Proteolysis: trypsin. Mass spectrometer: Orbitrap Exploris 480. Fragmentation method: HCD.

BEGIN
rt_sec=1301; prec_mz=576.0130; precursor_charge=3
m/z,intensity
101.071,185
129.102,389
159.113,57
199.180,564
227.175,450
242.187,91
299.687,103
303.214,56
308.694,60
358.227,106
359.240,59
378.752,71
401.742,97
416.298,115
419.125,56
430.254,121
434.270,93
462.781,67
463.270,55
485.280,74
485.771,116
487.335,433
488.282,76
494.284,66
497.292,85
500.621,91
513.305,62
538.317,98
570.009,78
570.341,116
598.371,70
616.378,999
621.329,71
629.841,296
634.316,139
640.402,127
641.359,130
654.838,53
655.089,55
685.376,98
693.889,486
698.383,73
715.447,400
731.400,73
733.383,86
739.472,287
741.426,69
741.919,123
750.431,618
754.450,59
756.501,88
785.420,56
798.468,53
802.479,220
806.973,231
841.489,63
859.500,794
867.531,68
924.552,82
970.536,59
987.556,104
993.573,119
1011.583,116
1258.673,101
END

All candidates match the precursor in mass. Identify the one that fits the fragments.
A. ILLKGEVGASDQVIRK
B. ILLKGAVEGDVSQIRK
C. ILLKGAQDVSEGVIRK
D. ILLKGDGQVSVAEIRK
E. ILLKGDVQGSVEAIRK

E

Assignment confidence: 99%
Labelled peaks: 101.071 is immonium Q; 129.102 is y1-H2O; 199.180 is a2; 227.175 is b2; 242.187 is int LK; 299.687 is y5-H2O^2; 303.214 is y2; 308.694 is y5^2; 358.227 is y6^2; 401.742 is y7^2; 416.298 is y3; 430.254 is y8^2; 434.270 is b8^2; 462.781 is b9^2; 485.280 is y9-H2O^2; 485.771 is y9-NH3^2; 487.335 is y4; 494.284 is y9^2; 497.292 is b10-H2O^2; 500.621 is y14^3; 538.317 is y15^3; 570.009 is parent-H2O^3; 570.341 is parent-NH3^3; 598.371 is y5-H2O; 616.378 is y5; 621.329 is y12-NH3^2; 629.841 is y12^2; 640.402 is b6; 685.376 is y13-NH3^2; 693.889 is y13^2; 715.447 is y6; 739.472 is b7; 741.426 is y14-H2O^2; 741.919 is y14-NH3^2; 750.431 is y14^2; 802.479 is y7; 806.973 is y15^2; 841.489 is y8-H2O; 859.500 is y8; 867.531 is b8; 924.552 is b9; 970.536 is y9-NH3; 987.556 is y9; 993.573 is b10-H2O; 1011.583 is b10; 1258.673 is y12